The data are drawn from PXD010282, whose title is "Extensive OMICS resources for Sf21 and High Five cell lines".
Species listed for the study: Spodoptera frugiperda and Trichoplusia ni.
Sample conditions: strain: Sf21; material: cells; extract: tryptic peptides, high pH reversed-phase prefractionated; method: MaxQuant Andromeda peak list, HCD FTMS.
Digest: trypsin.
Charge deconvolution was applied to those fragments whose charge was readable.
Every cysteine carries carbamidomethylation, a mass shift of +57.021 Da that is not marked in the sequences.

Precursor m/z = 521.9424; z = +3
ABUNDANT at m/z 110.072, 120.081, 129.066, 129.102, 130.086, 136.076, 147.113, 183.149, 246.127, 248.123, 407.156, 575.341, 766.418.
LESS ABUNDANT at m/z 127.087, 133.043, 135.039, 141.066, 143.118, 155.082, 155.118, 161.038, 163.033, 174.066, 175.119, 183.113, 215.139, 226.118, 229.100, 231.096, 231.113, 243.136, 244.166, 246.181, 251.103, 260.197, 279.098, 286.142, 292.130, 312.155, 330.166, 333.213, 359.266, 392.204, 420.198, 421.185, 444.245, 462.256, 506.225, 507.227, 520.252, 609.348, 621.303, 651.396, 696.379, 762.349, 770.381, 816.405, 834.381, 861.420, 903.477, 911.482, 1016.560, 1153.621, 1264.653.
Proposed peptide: GAGPQHIDNVLESVK
Conf.: confident, 99%
Molecular formula: C67H110N20O23 | Monoisotopic mass: 1562.8053 Da | Intensity explained: 33% | Backbone bonds with an ion: 9 of 14 | Precursor neutral mass: 1562.805 Da
Marked peaks:
147.113 → y1
246.181 → y2
333.213 → y3
462.256 → y4
575.341 → y5
903.477 → y8
1016.560 → y9
1153.621 → y10
129.066 → b2
129.102 → y1-H2O
130.086 → y1-NH3
444.245 → y4-H2O
1264.653 → y11-NH3
226.118 → int AGP
312.155 → int LES-H2O
330.166 → int LES
420.198 → int GPQH
110.072 → H immonium